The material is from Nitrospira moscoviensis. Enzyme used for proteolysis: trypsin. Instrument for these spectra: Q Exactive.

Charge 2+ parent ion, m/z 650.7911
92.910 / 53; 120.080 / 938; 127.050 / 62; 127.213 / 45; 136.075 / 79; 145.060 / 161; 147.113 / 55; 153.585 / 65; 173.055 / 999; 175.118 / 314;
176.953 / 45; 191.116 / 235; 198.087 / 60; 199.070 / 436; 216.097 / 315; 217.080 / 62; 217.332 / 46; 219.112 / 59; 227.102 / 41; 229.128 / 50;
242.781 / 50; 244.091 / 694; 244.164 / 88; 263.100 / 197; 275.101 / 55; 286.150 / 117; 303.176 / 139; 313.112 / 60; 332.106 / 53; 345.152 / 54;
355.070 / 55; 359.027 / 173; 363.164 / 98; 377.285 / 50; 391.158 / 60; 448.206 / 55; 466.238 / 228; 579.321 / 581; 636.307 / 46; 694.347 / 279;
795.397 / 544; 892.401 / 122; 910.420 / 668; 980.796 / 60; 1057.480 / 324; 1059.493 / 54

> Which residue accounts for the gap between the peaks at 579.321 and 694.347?
The gap amounts to 115.026; the matching residue is aspartate (D) at residue mass 115.027.

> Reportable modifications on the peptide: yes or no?
Yes (deamidation on N1).

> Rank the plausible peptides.
N(+0.98)GAFDTDLYQR [0.98]

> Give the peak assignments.
175.118 is y1+, 303.176 is y2+, 466.238 is y3+, 579.321 is y4+, 694.347 is y5+, 795.397 is y6+, 910.420 is y7+, 1057.480 is y8+, 173.055 is b2+, 244.091 is b3+, 391.158 is b4+, 286.150 is y2-NH3+, 145.060 is a2+, 216.097 is a3+, 363.164 is a4+, 191.116 is internal AF-CO, 199.070 is internal DT-H2O, 217.080 is internal DT, 219.112 is internal AF, 263.100 is internal FD, 332.106 is internal DTD, 120.080 is imm(F), 136.075 is imm(Y)

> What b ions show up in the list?
b2, b3 and b4.

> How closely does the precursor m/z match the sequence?
The calculated m/z equals 650.7938; accordingly, the error equals -4.2 ppm.

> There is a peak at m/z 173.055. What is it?
The ion b2+ gives the peak at m/z 173.055; it corresponds to the first 2 residues (NG), charge 1+.